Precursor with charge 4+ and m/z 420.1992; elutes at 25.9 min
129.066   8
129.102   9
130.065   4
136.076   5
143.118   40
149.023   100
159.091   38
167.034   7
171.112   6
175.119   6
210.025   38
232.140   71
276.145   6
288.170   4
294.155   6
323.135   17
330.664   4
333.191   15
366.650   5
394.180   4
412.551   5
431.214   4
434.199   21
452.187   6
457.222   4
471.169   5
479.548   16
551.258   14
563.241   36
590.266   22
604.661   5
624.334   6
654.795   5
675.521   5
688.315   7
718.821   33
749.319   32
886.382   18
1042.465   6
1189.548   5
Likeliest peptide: AGLGAEHGVHWESDGR
Probability: 99%
Mods: none
Theoretical neutral mass: 1676.7655 Da
Mass error: +1.3 ppm
Cleavages seen: 10 of 15
Neutral mass: 1676.768 Da
Matched peaks:
b2	129.066
int GL-CO	143.118
W immonium	159.091
int GL	171.112
y1	175.119
y2	232.140
int HGV	294.155
y6-NH3²⁺	366.650
int HGVH	431.214
y4	434.199
y13³⁺	479.548
y5	563.241
y10²⁺	590.266
y13²⁺	718.821
y6	749.319
y7	886.382
y9	1042.465

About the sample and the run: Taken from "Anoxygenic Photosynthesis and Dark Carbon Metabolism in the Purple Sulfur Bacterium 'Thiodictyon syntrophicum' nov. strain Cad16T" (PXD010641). Material from Candidatus Thiodictyon syntrophicum str. Cad16 was analysed. For digestion, trypsin was used. Instrument: Q Exactive, HCD.